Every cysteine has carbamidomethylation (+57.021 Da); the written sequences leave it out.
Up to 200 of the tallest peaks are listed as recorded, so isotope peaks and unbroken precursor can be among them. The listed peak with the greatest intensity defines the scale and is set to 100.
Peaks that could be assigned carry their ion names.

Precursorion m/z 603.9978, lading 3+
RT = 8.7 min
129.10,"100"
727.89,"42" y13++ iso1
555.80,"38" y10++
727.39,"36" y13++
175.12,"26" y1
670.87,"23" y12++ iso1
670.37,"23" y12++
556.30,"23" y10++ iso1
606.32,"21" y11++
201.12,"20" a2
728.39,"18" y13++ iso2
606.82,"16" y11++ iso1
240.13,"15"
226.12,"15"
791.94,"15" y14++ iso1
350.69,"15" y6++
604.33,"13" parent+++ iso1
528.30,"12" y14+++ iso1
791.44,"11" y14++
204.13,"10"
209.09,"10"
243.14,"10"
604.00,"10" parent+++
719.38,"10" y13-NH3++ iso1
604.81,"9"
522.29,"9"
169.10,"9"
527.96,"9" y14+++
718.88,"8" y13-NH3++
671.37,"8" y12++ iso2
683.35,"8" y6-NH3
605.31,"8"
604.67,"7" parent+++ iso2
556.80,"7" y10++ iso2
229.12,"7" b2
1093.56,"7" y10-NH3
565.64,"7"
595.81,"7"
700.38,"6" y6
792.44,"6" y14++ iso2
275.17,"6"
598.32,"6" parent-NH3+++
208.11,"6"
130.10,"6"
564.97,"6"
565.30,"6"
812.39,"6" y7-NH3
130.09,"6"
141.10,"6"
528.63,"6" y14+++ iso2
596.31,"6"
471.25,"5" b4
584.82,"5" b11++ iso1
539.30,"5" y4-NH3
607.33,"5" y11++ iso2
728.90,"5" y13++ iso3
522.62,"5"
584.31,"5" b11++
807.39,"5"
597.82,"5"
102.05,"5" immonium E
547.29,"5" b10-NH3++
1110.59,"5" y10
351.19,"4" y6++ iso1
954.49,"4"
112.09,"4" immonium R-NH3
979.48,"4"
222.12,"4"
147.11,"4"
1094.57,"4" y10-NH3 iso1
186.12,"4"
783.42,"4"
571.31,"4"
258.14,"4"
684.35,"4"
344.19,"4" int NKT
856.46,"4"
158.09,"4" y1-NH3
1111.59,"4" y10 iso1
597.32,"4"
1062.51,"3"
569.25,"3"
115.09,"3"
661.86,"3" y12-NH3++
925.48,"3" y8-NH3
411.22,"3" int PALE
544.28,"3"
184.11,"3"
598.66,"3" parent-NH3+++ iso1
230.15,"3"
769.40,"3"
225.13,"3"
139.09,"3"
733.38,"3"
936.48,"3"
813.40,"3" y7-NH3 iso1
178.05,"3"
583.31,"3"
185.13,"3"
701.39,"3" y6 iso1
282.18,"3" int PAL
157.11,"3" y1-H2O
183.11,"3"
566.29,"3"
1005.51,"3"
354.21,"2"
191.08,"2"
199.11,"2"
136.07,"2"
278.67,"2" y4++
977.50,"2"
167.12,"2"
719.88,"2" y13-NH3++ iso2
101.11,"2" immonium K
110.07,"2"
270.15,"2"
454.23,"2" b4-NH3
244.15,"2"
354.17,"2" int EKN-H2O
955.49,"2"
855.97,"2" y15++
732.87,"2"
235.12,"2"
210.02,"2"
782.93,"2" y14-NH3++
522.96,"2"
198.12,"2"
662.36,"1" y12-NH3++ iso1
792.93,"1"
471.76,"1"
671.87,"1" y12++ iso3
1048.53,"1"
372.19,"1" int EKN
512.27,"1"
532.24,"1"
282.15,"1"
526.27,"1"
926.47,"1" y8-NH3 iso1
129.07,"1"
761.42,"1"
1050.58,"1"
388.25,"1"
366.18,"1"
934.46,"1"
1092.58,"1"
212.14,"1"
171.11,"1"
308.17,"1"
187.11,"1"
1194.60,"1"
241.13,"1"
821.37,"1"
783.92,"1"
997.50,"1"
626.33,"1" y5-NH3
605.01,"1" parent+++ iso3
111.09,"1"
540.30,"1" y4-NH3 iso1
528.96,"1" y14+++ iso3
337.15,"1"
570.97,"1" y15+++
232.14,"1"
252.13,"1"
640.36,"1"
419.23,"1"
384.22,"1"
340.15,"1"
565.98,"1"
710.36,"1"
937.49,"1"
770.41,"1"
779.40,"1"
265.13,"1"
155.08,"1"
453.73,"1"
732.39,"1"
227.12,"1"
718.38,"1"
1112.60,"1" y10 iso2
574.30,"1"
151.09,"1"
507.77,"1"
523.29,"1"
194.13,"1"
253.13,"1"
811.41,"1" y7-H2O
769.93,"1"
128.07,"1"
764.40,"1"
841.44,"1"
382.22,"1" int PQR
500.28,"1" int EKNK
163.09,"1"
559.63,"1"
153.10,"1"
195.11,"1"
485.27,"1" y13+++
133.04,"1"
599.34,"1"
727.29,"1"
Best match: VEKNKTPALEGSPQRR
Certainty: 99%
Other candidates: none close
Monoisotopic mass: 1808.9857 Da; Error: -7.8 ppm; Bonds covered: 10 of 15; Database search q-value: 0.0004; Source protein: Small ribosomal subunit protein uS12 (rpsL, P0A4A3); Organism: Streptomyces coelicolor; Neutral mass: 1808.972 Da

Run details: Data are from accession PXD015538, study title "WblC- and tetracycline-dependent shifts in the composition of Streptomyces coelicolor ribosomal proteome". Origin (species): Streptomyces coelicolor A3(2). Sample details: strain: A3(2); material: 70S ribosome fraction; genotype: wblC deletion mutant; treatment: tetracycline; dose: 0.25 µg/ml; time: 2 h. The protein sample was treated with trypsin for digestion. Acquisition: HCD on Q Exactive.